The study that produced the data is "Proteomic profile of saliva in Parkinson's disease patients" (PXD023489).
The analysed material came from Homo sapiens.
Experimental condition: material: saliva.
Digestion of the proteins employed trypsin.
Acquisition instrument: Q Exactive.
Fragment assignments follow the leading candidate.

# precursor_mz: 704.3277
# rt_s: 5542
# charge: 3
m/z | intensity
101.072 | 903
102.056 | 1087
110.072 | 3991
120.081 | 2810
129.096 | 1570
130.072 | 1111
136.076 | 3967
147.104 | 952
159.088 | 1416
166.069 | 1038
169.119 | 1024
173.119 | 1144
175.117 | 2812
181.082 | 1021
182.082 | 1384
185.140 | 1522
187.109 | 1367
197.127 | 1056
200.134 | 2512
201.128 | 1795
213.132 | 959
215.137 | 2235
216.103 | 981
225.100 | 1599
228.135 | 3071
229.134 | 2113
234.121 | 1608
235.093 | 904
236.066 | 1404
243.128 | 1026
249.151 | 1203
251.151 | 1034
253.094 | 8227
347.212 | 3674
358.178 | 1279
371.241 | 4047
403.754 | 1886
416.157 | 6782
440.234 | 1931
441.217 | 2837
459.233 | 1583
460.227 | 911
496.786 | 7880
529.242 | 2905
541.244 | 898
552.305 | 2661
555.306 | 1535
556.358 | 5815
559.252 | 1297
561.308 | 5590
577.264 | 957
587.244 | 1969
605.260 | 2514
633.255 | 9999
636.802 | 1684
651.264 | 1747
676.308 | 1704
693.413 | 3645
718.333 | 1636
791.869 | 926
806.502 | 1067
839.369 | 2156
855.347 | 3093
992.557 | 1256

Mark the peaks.
175.117 y1; 371.241 y3; 556.358 y5; 693.413 y6; 347.212 y6(2+); 806.502 y7; 403.754 y7(2+); 992.557 y9; 496.786 y9(2+); 561.308 y10(2+); 636.802 y11(2+); 718.333 y12(2+); 791.869 y13(2+); 253.094 b2; 416.157 b3; 529.242 b4; 676.308 b5; 839.369 b6; 552.305 y10-H2O(2+); 225.100 a2; 197.127 internal PV; 251.151 internal LH; 102.056 immonium E; 110.072 immonium H; 120.081 immonium F; 136.076 immonium Y

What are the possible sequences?
DHYIFYC[Trioxidation]EGELHGKPVR [0.90]

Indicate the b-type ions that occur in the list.
b2, b3, b4, b5 and b6.